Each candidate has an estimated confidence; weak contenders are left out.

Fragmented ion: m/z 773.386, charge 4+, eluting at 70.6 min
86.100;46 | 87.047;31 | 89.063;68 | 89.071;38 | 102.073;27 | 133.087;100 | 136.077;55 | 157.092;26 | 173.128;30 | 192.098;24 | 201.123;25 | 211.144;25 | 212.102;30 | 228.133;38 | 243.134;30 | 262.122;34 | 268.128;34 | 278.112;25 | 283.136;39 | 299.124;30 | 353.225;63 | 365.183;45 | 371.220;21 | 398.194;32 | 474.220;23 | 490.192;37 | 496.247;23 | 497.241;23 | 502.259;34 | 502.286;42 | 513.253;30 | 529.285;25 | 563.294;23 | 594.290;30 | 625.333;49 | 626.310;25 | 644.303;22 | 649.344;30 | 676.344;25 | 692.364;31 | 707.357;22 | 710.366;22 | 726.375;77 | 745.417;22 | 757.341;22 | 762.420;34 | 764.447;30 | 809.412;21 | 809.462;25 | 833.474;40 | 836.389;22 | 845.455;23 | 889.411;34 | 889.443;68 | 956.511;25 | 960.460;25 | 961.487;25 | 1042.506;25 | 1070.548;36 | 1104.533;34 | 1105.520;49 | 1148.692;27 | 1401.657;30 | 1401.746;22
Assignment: VTINPNAVFNIQNYTPSIGSAYTLFSMK, probability 0.90
Modifications: none
Formula: C141H216N34O42S
Calculated monoisotopic mass: 3089.5532 Da
Explained intensity: 24%
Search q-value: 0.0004
From protein: Toxin (HGK51_02995, A0ABD7CCW3)
Location: 368-395
Species: Helicobacter pylori
Observed mass: 3089.515 Da
Stretches of unproven order: V1-T2, I3-F9, I11-I18, G19-A21, L24-F25, S26-K28
Annotation: [(136.08, "imm Y"), (173.13, "a2"), (201.12, "b2"), (283.14, "int PNA"), (365.18, "y3"), (625.33, "y5"), (692.36, "b7-H2O"), (726.38, "y6"), (889.44, "y7"), (956.51, "b9"), (1070.55, "b10"), (1104.53, "y10")]

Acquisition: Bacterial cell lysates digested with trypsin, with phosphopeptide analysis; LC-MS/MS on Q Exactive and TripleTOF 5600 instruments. Sample conditions: organism: Helicobacter pylori. The protease used was trypsin.